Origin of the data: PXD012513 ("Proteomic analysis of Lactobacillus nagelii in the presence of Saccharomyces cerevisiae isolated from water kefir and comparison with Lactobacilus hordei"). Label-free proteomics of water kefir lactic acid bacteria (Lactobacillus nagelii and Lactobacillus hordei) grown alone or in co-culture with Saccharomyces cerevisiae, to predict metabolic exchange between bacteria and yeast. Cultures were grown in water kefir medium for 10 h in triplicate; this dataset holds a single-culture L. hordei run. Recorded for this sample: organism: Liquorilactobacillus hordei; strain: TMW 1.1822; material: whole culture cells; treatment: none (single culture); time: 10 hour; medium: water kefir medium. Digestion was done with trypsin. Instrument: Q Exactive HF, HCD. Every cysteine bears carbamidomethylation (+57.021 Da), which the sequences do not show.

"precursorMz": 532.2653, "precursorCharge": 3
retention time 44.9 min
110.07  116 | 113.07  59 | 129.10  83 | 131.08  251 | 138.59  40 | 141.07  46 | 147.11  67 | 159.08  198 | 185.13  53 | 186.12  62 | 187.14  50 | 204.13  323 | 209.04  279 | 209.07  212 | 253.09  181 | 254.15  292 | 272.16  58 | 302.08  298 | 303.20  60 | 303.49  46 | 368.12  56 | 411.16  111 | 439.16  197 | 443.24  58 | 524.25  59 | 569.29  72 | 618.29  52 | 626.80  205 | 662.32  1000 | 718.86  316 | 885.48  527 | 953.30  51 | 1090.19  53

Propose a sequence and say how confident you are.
{"GTIADDHPNSLGNVGK": "99%"}

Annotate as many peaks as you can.
110.07 H immonium, 129.10 y1-H2O, 131.08 a2, 141.07 b2-H2O, 147.11 y1, 159.08 b2, 185.13 int IA, 186.12 y2-H2O, 204.13 y2, 253.09 int DH, 254.15 b3-H2O, 272.16 b3, 303.20 y3, 368.12 int DDH, 439.16 int ADDH, 443.24 y9^2, 569.29 y11^2, 618.29 y12-NH3^2, 626.80 y12^2, 662.32 y13^2, 718.86 y14^2, 885.48 y9

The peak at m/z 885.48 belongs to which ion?
The identity of the m/z 885.48 peak is y9: the last 9 residues (PNSLGNVGK), charge 1+.